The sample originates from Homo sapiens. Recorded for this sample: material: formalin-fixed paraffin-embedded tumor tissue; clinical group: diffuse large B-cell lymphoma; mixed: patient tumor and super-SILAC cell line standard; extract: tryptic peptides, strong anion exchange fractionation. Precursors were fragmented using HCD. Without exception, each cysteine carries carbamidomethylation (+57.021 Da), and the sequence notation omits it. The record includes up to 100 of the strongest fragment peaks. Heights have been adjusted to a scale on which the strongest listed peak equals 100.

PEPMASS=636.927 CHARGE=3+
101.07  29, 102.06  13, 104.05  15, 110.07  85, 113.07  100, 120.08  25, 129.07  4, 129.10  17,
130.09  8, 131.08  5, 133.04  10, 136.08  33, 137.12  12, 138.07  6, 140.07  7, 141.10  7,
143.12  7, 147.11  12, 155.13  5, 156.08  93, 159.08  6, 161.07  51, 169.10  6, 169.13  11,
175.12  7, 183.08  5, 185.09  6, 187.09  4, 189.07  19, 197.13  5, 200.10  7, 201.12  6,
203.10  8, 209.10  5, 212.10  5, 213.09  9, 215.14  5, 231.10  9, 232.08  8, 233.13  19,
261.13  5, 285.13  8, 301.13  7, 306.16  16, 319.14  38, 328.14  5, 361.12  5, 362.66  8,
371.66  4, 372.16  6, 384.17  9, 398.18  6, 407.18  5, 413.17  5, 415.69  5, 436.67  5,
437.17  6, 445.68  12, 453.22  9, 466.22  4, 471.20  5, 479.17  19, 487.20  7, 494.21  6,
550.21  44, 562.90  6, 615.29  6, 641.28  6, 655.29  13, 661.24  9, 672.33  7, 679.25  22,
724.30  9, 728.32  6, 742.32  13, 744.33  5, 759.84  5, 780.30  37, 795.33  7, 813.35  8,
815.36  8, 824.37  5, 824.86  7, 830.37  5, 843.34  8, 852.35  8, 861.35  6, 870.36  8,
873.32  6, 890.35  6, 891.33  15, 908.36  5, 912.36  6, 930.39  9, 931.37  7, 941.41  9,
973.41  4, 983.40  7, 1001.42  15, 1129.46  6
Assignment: GMPAHFSDSAQTEACYH (confident)
Modified residues: only the fixed ones
Elemental formula: C80H113N23O28S2
Bonds covered: 13 of 16
Species: Homo sapiens
Observed mass: 1907.759 Da
Annotation:
m/z 156.08: y1 +H
m/z 319.14: y2 +Y
m/z 479.17: y3 +C
m/z 550.21: y4 +A
m/z 679.25: y5 +E
m/z 780.30: y6 +T
m/z 908.36: y7 +Q
m/z 189.07: b2 +GM
m/z 494.21: b5 +PAH
m/z 641.28: b6 +F
m/z 728.32: b7 +S
m/z 843.34: b8 +D
m/z 930.39: b9 +S
m/z 1001.42: b10 +A
m/z 1129.46: b11 +Q
m/z 138.07: y1-H2O
m/z 301.13: y2-H2O
m/z 661.24: y5-H2O
m/z 890.35: y7-H2O
m/z 891.33: y7-NH3
m/z 445.68: y7-H2O²⁺
m/z 852.35: y15-NH3²⁺
m/z 413.17: b8-H2O²⁺
m/z 912.36: b9-H2O
m/z 983.40: b10-H2O
m/z 161.07: a2
m/z 466.22: a5
m/z 131.08: internal-SA-CO
m/z 141.10: internal-PA-CO
m/z 159.08: internal-SA
m/z 169.10: internal-PA
m/z 200.10: internal-AQ
m/z 203.10: internal-TE-CO
m/z 209.10: internal-AH
m/z 213.09: internal-TE-H2O
m/z 231.10: internal-TE
m/z 232.08: internal-AC
m/z 285.13: internal-HF
m/z 306.16: internal-PAH
m/z 361.12: internal-EAC
m/z 437.17: internal-FSDS
m/z 453.22: internal-PAHF
m/z 101.07: immonium Q
m/z 102.06: immonium E
m/z 104.05: immonium M
m/z 110.07: immonium H
m/z 120.08: immonium F
m/z 133.04: immonium C(cam)
m/z 136.08: immonium Y